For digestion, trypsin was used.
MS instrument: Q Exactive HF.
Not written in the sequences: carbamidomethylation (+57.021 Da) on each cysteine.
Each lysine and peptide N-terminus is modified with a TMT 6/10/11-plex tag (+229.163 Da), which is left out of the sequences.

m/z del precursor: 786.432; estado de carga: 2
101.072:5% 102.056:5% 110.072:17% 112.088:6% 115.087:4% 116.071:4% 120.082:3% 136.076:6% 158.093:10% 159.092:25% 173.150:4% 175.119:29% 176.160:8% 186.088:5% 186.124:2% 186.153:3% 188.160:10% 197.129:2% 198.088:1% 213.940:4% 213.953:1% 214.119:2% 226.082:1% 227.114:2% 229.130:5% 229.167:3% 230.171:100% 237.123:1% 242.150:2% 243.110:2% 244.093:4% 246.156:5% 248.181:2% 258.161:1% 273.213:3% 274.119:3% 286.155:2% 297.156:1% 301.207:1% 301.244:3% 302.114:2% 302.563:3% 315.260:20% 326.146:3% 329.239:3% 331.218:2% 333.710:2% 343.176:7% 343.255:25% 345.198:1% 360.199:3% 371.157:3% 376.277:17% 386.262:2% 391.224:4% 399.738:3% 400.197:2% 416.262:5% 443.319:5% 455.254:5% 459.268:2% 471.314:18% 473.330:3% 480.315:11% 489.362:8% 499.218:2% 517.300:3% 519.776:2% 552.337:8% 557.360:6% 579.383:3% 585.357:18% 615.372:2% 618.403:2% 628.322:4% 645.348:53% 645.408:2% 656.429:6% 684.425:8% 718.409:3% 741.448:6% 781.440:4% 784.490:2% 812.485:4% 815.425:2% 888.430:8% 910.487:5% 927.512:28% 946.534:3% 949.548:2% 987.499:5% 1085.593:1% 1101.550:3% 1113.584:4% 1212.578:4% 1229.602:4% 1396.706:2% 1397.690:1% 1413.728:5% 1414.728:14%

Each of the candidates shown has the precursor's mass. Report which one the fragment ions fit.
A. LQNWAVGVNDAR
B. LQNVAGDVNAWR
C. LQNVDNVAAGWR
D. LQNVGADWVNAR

D: LQNVGADWVNAR.

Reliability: 0.99
Fragment matches: imm(Q) at 101.072, imm(R-NH3) at 112.088, y1-NH3 at 158.093, imm(W) at 159.092, y1 at 175.119, int NA at 186.088, int NV-CO at 186.124, int NV at 214.119, y2-NH3 at 229.130, intact tag at 230.171, int QN at 243.110, int GAD at 244.093, y2 at 246.156, int WV-CO at 258.161, int DW-CO at 274.119, int WV at 286.155, int DW at 302.114, a1 at 315.260, y3-NH3 at 343.176, b1 at 343.255, y3 at 360.199, int WVN at 400.197, a2 at 443.319, y4 at 459.268, b2 at 471.314, a3 at 557.360, b3 at 585.357, y5-NH3 at 628.322, y5 at 645.348, a4 at 656.429, b4 at 684.425, b5 at 741.448, a6 at 784.490, b6 at 812.485, y8 at 888.430, b7-NH3 at 910.487, b7 at 927.512, y9 at 987.499, a8 at 1085.593, y10 at 1101.550, b8 at 1113.584, y11-NH3 at 1212.578, y11 at 1229.602